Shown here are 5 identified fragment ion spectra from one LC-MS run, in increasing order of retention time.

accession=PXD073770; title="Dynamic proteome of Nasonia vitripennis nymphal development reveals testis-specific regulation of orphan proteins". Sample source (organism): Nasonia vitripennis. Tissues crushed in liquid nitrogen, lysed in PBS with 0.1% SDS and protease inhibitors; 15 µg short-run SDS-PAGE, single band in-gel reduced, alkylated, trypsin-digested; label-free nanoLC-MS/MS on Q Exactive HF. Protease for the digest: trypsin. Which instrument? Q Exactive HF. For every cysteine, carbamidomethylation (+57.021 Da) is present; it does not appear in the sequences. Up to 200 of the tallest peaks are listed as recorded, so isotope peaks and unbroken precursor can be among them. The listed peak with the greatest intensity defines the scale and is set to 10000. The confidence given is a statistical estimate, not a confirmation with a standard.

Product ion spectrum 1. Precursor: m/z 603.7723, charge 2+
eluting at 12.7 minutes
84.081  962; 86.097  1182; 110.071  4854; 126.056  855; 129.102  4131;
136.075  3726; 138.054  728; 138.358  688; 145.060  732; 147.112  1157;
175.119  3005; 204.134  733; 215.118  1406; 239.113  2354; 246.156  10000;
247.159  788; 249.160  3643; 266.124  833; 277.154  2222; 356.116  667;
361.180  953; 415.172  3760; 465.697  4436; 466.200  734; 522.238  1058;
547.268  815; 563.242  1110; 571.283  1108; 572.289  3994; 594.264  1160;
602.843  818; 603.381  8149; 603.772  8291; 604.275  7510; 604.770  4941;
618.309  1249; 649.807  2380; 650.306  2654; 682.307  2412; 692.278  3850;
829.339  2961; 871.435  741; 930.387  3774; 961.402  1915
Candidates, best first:
* YLTHESDDAR 0.99
Peak assignments: 175.119 y1 | 246.156 y2 | 361.180 y3 | 563.242 y5 | 692.278 y6 | 829.339 y7 | 415.172 y7²⁺ | 930.387 y8 | 465.697 y8²⁺ | 522.238 y9²⁺ | 277.154 b2 | 961.402 b8 | 249.160 a2 | 603.772 precursor²⁺ | 239.113 int(TH) | 86.097 imm. L/I | 110.071 imm. H | 136.075 imm. Y | 247.159 y2 iso1 | 466.200 y8²⁺ iso1 | 604.275 precursor²⁺ iso1

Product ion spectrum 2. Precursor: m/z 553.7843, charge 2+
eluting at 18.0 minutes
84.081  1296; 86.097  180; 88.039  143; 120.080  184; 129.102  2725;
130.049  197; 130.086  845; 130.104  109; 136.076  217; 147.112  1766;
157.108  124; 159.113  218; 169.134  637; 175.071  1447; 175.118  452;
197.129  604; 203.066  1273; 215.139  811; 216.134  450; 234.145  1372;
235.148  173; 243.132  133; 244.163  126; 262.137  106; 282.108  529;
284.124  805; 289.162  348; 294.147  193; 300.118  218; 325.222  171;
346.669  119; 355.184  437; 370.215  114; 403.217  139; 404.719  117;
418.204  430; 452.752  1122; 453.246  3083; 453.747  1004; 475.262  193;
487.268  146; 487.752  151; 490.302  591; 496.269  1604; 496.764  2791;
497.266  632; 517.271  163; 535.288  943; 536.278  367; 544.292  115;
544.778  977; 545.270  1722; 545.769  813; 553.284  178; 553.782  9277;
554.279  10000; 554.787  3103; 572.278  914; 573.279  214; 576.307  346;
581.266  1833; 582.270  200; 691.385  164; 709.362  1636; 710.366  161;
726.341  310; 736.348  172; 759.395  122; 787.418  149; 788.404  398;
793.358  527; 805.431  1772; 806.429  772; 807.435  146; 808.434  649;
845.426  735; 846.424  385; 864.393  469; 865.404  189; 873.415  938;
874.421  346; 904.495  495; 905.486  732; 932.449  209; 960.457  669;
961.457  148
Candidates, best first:
* DSVNRPGFSK 0.99
Peak assignments: 147.112 y1 | 234.145 y2 | 535.288 y5 | 691.385 y6 | 805.431 y7 | 403.217 y7²⁺ | 904.495 y8 | 452.752 y8²⁺ | 496.269 y9²⁺ | 203.066 b2 | 572.278 b5 | 726.341 b7 | 873.415 b8 | 960.457 b9 | 129.102 y1-H2O | 130.086 y1-NH3 | 216.134 y2-H2O | 517.271 y5-H2O | 787.418 y7-H2O | 788.404 y7-NH3 | 487.268 y9-H2O²⁺ | 487.752 y9-NH3²⁺ | 284.124 b3-H2O | 88.039 a1 | 175.071 a2 | 845.426 a8 | 544.778 precursor-H2O²⁺ | 545.270 precursor-NH3²⁺ | 553.782 precursor²⁺ | 84.081 imm. K-NH3 | 120.080 imm. F | 130.104 y1-H2O iso1 | 235.148 y2 iso1 | 545.769 precursor-NH3²⁺ iso1 | 554.279 precursor²⁺ iso1 | 573.279 b5 iso1 | 806.429 y7 iso1 | 807.435 y7 iso2 | 846.424 a8 iso1 | 874.421 b8 iso1 | 961.457 b9 iso1
Another precursor seems to contribute: ELAGCTGATAR/2 at m/z 553.76, with 175.118 y1 | 243.132 b2 | 475.262 y5 | 576.307 y6 | 793.358 y8 | 864.393 y9

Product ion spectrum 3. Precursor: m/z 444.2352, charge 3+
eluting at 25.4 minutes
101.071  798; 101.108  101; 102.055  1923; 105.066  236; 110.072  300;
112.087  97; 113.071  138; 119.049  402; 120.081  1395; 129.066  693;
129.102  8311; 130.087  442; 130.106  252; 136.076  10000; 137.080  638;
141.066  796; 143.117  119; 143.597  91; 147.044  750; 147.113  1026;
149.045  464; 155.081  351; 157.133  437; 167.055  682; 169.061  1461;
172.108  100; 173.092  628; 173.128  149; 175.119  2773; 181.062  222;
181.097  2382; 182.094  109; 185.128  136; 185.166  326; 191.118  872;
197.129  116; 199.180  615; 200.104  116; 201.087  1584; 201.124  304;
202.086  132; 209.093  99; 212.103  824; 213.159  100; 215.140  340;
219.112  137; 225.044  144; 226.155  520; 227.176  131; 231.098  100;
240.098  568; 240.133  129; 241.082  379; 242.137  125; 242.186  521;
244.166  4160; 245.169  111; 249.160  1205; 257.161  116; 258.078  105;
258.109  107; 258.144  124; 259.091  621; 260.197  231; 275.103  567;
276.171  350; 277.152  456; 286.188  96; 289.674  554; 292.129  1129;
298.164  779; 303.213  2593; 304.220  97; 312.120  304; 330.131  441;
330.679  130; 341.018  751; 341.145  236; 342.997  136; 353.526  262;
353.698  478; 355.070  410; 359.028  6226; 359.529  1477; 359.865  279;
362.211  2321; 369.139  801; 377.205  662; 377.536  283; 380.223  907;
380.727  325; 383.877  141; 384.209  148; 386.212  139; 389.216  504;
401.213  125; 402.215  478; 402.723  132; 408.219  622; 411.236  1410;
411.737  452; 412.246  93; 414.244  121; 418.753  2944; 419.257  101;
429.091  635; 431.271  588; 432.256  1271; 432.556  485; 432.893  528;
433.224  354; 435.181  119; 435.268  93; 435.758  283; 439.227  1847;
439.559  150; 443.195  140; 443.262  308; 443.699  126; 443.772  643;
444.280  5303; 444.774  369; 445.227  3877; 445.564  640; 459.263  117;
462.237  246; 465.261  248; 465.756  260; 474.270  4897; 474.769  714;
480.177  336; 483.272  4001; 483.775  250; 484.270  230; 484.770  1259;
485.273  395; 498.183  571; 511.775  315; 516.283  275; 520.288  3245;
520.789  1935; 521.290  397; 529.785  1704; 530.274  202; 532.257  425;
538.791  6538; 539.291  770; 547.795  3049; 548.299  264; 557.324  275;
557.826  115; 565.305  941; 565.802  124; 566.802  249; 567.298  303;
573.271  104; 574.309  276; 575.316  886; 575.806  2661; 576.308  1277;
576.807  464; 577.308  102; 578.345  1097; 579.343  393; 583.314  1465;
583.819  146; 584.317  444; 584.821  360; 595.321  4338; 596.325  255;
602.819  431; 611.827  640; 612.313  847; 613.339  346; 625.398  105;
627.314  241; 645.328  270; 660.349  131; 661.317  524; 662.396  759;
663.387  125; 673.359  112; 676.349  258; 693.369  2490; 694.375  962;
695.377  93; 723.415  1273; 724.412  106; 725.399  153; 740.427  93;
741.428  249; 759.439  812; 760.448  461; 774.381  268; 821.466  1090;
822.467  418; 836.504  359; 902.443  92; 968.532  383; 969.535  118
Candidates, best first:
* YQAFKDFQKR 0.99
Peak assignments: 175.119 y1 | 303.213 y2 | 431.271 y3 | 578.345 y4 | 289.674 y4²⁺ | 693.369 y5 | 821.466 y6 | 411.236 y6²⁺ | 968.532 y7 | 484.770 y7²⁺ | 520.288 y8²⁺ | 292.129 b2 | 286.188 y2-NH3 | 143.597 y2-NH3²⁺ | 414.244 y3-NH3 | 402.723 y6-NH3²⁺ | 511.775 y8-NH3²⁺ | 575.316 y9-H2O²⁺ | 575.806 y9-NH3²⁺ | 275.103 b2-NH3 | 462.237 int(AFKD) | 101.071 imm. Q | 101.108 imm. K | 112.087 imm. R-NH3 | 120.081 imm. F | 136.076 imm. Y | 137.080 imm. Y iso1 | 304.220 y2 iso1 | 411.737 y6²⁺ iso1 | 485.273 y7²⁺ iso1 | 520.789 y8²⁺ iso1 | 521.290 y8²⁺ iso2 | 576.308 y9-NH3²⁺ iso1 | 576.807 y9-NH3²⁺ iso2 | 577.308 y9-NH3²⁺ iso3 | 579.343 y4 iso1 | 694.375 y5 iso1 | 695.377 y5 iso2 | 822.467 y6 iso1 | 969.535 y7 iso1
Another precursor seems to contribute: YLEPPNR/2 at m/z 444.73, with 386.212 y3 | 483.272 y4 | 612.313 y5 | 725.399 y6

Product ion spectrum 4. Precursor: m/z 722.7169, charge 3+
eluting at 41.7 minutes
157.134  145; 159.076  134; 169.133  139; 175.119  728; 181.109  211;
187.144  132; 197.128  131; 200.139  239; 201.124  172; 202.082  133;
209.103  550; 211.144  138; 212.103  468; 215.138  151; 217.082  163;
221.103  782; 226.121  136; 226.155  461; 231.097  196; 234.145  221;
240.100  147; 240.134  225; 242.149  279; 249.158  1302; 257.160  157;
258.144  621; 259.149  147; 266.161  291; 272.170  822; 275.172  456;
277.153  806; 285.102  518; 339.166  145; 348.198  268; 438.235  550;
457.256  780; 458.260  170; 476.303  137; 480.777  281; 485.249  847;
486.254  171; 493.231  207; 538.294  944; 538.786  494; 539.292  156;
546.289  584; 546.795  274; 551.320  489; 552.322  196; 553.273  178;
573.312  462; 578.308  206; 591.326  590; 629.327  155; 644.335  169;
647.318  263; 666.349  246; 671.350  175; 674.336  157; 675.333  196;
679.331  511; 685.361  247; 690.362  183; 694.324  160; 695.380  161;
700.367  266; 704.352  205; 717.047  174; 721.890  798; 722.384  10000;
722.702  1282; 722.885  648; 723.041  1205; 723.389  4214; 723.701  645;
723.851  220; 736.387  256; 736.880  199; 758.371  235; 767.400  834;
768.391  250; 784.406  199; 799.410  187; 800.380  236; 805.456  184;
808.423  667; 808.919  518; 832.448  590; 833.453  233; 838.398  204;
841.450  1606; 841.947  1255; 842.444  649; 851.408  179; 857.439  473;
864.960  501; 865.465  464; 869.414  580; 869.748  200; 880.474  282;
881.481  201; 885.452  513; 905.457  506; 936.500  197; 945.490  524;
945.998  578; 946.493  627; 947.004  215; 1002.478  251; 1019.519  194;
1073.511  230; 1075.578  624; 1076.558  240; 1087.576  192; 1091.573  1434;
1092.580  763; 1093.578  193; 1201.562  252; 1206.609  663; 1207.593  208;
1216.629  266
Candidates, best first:
* LYAHPLHKDPNLTDLYQK 0.99
Peak assignments: 275.172 y2 | 438.235 y3 | 551.320 y4 | 666.349 y5 | 767.400 y6 | 880.474 y7 | 1091.573 y9 | 546.289 y9²⁺ | 1206.609 y10 | 736.387 y12²⁺ | 841.450 y14²⁺ | 945.490 y16²⁺ | 277.153 b2 | 348.198 b3 | 485.249 b4 | 695.380 b6 | 832.448 b7 | 480.777 b8²⁺ | 1075.578 b9 | 538.294 b9²⁺ | 700.367 b12²⁺ | 808.423 b14²⁺ | 864.960 b15²⁺ | 257.160 y2-H2O | 258.144 y2-NH3 | 784.406 y13-NH3²⁺ | 936.500 y16-H2O²⁺ | 578.308 b10-NH3²⁺ | 799.410 b14-H2O²⁺ | 249.158 a2 | 457.256 a4 | 717.047 precursor-NH3³⁺ | 181.109 int(AH-CO) | 187.144 int(LT-CO) | 197.128 int(LT-H2O) | 209.103 int(AH) | 211.144 int(PL) | 212.103 int(PN) | 215.138 int(LT) | 217.082 int(TD) | 266.161 int(HK) | 476.303 int(PLHK) | 493.231 int(TDLY) | 591.326 int(PLHKD) | 259.149 y2-NH3 iso1 | 458.260 a4 iso1 | 486.254 b4 iso1 | 546.795 y9²⁺ iso1 | 552.322 y4 iso1 | 808.919 b14²⁺ iso1 | 833.453 b7 iso1 | 841.947 y14²⁺ iso1 | 842.444 y14²⁺ iso2 | 865.465 b15²⁺ iso1 | 881.481 y7 iso1 | 945.998 y16²⁺ iso1 | 946.493 y16²⁺ iso2 | 1092.580 y9 iso1 | 1093.578 y9 iso2

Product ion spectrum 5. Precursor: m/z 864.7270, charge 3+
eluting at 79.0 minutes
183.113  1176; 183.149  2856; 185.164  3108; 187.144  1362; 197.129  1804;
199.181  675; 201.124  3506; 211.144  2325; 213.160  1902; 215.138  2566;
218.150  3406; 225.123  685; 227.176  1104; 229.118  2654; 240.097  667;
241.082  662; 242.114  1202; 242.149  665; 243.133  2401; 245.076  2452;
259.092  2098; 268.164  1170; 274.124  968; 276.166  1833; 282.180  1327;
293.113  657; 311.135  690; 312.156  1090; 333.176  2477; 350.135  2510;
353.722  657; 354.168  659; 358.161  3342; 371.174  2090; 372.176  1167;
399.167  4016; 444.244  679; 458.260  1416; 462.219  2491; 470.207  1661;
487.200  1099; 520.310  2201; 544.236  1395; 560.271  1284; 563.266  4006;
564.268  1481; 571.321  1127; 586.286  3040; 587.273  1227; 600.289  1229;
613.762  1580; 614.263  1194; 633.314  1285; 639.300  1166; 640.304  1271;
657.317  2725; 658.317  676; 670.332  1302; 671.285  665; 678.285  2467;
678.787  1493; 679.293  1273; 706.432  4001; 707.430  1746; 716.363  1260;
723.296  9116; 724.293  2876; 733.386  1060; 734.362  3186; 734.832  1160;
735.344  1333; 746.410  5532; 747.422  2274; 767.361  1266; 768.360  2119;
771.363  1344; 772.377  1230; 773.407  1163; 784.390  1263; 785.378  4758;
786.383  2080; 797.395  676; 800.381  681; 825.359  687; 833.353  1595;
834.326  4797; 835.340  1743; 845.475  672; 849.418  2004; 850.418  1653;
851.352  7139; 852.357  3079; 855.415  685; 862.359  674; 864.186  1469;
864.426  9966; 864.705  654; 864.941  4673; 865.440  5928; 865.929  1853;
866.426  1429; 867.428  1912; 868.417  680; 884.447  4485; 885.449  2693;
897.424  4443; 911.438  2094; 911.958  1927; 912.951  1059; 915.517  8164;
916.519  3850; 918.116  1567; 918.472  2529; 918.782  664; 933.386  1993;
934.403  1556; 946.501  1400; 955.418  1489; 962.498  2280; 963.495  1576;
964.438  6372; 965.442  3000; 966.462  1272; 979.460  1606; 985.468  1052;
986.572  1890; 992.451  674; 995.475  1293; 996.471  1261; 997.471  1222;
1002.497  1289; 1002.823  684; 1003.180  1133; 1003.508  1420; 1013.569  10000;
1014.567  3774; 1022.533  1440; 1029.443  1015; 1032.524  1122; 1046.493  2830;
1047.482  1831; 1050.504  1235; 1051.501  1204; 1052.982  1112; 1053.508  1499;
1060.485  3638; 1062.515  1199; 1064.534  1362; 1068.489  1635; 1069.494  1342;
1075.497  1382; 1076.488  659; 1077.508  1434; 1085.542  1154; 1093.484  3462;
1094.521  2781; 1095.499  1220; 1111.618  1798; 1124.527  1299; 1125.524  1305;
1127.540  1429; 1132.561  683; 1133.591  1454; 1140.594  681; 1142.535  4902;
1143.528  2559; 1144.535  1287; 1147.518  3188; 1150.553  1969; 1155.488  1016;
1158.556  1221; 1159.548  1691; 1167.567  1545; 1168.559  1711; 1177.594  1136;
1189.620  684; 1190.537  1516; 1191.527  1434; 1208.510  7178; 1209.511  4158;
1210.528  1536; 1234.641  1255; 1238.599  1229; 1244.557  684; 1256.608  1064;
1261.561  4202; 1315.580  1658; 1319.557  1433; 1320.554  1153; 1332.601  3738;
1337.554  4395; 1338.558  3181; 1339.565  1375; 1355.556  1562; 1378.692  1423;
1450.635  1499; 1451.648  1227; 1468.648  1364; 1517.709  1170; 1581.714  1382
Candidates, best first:
* ISEQQAQVEELEDELQCTEDAK 0.99
Peak assignments: 218.150 y2 | 333.176 y3 | 462.219 y4 | 563.266 y5 | 723.296 y6 | 851.352 y7 | 964.438 y8 | 1093.484 y9 | 1208.510 y10 | 1337.554 y11 | 1450.635 y12 | 201.124 b2 | 586.286 b5 | 657.317 b6 | 785.378 b7 | 884.447 b8 | 1142.535 b10 | 833.353 y7-H2O | 834.326 y7-NH3 | 183.113 b2-H2O | 312.156 b3-H2O | 767.361 b7-H2O | 768.360 b7-NH3 | 867.428 b8-NH3 | 995.475 b9-H2O | 1124.527 b10-H2O | 1238.599 b11-NH3 | 354.168 int(EEL-H2O) | 358.161 int(VEE) | 372.176 int(EEL) | 487.200 int(ELED) | 564.268 y5 iso1 | 658.317 b6 iso1 | 724.293 y6 iso1 | 786.383 b7 iso1 | 852.357 y7 iso1 | 885.449 b8 iso1 | 965.442 y8 iso1 | 996.471 b9-H2O iso1 | 997.471 b9-H2O iso2 | 1125.524 b10-H2O iso1 | 1209.511 y10 iso1 | 1338.558 y11 iso1 | 1339.565 y11 iso2 | 1451.648 y12 iso1